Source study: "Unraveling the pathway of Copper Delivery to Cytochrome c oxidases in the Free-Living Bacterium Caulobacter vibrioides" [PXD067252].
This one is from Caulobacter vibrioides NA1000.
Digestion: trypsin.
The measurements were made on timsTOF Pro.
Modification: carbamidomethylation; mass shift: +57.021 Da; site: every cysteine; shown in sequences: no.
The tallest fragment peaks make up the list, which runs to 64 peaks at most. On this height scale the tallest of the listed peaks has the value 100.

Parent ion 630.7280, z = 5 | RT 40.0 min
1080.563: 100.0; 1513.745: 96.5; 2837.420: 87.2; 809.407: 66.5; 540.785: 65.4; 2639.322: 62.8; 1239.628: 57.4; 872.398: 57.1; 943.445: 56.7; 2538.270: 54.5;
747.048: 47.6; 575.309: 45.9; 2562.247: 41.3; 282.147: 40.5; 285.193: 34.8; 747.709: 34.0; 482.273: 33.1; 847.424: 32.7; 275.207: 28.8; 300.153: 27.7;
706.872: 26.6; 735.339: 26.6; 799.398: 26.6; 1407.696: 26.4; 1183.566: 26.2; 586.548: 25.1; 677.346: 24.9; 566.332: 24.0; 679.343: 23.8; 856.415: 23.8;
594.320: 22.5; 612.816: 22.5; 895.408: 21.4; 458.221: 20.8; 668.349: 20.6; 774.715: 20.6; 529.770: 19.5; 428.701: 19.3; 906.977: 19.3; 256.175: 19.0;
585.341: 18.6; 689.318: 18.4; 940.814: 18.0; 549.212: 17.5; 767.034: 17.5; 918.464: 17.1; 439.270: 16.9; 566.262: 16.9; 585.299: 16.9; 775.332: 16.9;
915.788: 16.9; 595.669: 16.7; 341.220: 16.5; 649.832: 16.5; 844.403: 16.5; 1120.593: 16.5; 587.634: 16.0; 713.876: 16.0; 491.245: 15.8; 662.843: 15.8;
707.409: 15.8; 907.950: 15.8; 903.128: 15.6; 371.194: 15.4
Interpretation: AAGLPTTLADVRPEPFSADALIAHCGQDKK
Match confidence: fairly high
Modifications: only the fixed ones
Chemical formula: C137H221N39O44S
Theoretical neutral mass: 3148.5975 Da
Precursor mass error: +1.9 ppm
Bonds covered: 11 of 29
Protein match: 3-dehydroquinate synthase (aroB, B8H332)
Species: Caulobacter vibrioides
Precursor neutral mass: 3148.604 Da
Labelled peaks: 275.207 y2 | 282.147 int PTT-H2O | 300.153 int PTT | 371.194 int ADAL | 482.273 int VRPE | 575.309 y5 | 585.299 y10^2+ | 594.320 b7-H2O | 707.409 b8-H2O | 735.339 y6 | 747.048 y20^3+ | 872.398 y7 | 943.445 y8 | 1513.745 y14 | 2538.270 y23 | 2639.322 y24 | 2837.420 y26